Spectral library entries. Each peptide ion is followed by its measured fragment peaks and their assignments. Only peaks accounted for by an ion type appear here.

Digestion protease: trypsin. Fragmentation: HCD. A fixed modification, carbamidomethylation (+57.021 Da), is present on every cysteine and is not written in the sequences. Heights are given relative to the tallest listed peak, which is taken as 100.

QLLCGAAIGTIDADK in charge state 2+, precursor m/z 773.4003
214.155 100 a2 | 1031.536 99 y11 | 719.355 96 y7 |
764.398 79 precursor-18(2+) | 242.148 75 b2 | 1191.577 68 y12 |
129.103 67 y1-18 | 355.234 63 b3 | 832.440 62 y8 |
1304.643 58 y13 | 903.476 56 y9 | 147.113 47 y1 |
133.043 43 immonium C(cam) | 448.205 41 y4 | 330.167 37 internal-TID |
224.139 35 b2-18 | 626.299 32 b6-17 | 333.179 31 y3 |
130.086 29 y1-17 | 561.285 28 y5
Certainty: 0.99

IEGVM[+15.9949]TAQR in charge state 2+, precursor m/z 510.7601
714.387 100 y7-64 | 778.386 96 y7 | 215.139 83 a2 |
243.133 46 b2 | 622.298 43 y5 | 907.427 39 y8 |
843.433 35 y8-64 | 475.262 34 y4 | 175.119 30 y1 |
558.298 29 y5-64 | 300.156 24 b3 | 101.071 13 immonium Q |
102.055 13 immonium E | 374.215 11 y3
Certainty: 0.99

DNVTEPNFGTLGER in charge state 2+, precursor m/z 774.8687
990.497 100 y9 | 230.077 66 b2 | 1220.588 33 y11 |
1119.538 18 y10 | 329.145 14 b3 | 412.185 13 b4-18 |
632.336 8 y6 | 430.191 8 b4 | 495.753 7 y9(2+) |
175.118 5 y1 | 202.082 5 a2 | 541.222 5 b5-18 |
779.403 5 y7 | 413.167 5 b4-17 | 301.151 5 a3 |
973.472 4 y9-17 | 212.066 4 b2-18 | 361.184 4 y3 |
201.123 3 internal-VT
Certainty: 0.99

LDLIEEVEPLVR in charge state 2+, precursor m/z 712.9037
970.521 100 y8 | 342.203 41 b3 | 484.323 35 y4 |
841.472 31 y7 | 229.119 30 b2 | 1083.605 20 y9 |
201.124 19 a2 | 175.118 18 y1 | 613.368 14 y5
Certainty: 0.99

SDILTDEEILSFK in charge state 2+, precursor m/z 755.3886
1081.541 100 y9 | 120.081 93 immonium F | 316.150 90 b3 |
381.214 50 y3 | 199.181 49 internal-IL-28 | 147.113 46 y1 |
980.491 45 y8 | 1194.629 44 y10 | 129.102 35 y1-18 |
203.067 33 b2 | 494.296 31 y4 | 865.454 24 y7 |
173.128 24 internal-LS-28 | 215.139 24 internal-LT | 227.175 21 internal-IL |
130.087 21 y1-17 | 201.124 20 internal-LS | 288.156 19 a3 |
294.179 14 y2
Certainty: 0.99